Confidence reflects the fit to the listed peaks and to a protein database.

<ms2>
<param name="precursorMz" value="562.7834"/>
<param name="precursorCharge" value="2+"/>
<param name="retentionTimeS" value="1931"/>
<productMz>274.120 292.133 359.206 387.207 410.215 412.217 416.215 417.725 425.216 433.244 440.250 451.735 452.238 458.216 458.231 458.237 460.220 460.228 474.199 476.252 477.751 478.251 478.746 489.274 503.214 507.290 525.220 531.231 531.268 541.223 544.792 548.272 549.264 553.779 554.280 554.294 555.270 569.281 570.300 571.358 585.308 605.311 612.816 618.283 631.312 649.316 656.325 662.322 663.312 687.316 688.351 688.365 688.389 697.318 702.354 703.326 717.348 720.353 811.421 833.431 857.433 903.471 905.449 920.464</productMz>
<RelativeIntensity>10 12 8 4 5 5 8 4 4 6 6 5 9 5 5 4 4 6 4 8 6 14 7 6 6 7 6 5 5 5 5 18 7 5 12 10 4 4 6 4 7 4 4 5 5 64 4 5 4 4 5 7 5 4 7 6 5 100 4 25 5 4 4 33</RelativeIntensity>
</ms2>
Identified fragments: 433.244 is y4+, 548.272 is y5+, 649.316 is y6+, 720.353 is y7+, 833.431 is y8+, 920.464 is y9+, 292.133 is b3+, 476.252 is b5+, 416.215 is y4-NH3+, 531.231 is y5-NH3+, 631.312 is y6-H2O+, 702.354 is y7-H2O+, 703.326 is y7-NH3+, 451.735 is y9-H2O++, 274.120 is b3-H2O+, 387.207 is b4-H2O+, 458.237 is b5-H2O+, 553.779 is parent-H2O++, 554.280 is parent-NH3++
Sequence: GFSLATDNATK
Confidence: confident
Monoisotopic mass: 1123.5510 Da
Precursor mass error: +1.1 ppm
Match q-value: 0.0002
Neutral mass: 1123.552 Da
Order taken from the database: G1-F2, N8-K11

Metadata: The sample was prepared from Phocaeicola dorei CL02T00C15. The study asks how Bacteroides species change Clostridioides difficile toxin expression in mixed biofilms. Proteomics compares Phocaeicola (Bacteroides) dorei biofilms grown alone with biofilms co-cultured with C. difficile, three biological replicates each. Conditions of this sample: strain: CL02T00C15; medium: SAB+ broth. Proteins were subjected to digestion with trypsin. Which instrument? timsTOF Pro.